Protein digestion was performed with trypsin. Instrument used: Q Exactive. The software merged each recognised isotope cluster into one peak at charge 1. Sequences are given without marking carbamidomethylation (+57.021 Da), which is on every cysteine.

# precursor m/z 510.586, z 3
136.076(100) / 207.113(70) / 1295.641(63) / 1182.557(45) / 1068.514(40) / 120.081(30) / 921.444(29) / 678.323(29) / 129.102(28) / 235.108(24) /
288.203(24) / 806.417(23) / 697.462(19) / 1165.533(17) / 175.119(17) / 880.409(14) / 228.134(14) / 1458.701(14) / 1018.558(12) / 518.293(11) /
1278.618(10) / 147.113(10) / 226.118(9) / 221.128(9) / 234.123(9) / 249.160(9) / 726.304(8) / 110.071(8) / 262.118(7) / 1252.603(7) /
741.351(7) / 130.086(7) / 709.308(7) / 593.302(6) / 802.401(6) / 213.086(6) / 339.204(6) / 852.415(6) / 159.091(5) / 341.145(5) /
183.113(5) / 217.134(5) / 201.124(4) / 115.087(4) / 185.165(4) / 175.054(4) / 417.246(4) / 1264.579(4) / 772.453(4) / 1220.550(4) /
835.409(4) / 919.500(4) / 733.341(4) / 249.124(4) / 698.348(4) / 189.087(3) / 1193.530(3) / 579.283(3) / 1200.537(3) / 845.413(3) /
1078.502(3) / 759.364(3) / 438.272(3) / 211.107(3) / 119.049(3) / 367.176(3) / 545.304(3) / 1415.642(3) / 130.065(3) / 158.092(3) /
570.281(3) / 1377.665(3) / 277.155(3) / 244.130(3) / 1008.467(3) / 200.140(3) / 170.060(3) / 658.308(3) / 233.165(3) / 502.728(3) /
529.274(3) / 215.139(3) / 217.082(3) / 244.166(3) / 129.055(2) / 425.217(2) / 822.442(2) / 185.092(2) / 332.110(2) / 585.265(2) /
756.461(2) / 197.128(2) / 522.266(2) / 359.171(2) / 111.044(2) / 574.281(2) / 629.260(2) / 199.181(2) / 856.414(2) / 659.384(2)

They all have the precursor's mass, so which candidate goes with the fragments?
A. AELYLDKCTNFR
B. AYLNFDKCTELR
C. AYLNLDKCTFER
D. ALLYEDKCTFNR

B, that is, AYLNFDKCTELR.

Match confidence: 0.99
Explained peaks: 175.119 (y1+), 288.203 (y2+), 417.246 (y3+), 518.293 (y4+), 678.323 (y5+), 806.417 (y6+), 921.444 (y7+), 1068.514 (y8+), 1182.557 (y9+), 1295.641 (y10+), 1458.701 (y11+), 235.108 (b2+), 158.092 (y1-NH3+), 1165.533 (y9-NH3+), 1278.618 (y10-NH3+), 207.113 (a2+), 200.140 (internal LN-CO), 228.134 (internal LN), 234.123 (internal NF-CO), 244.130 (internal DK), 249.160 (internal YL-CO), 262.118 (internal NF), 277.155 (internal YL), 120.081 (imm(F)), 136.076 (imm(Y))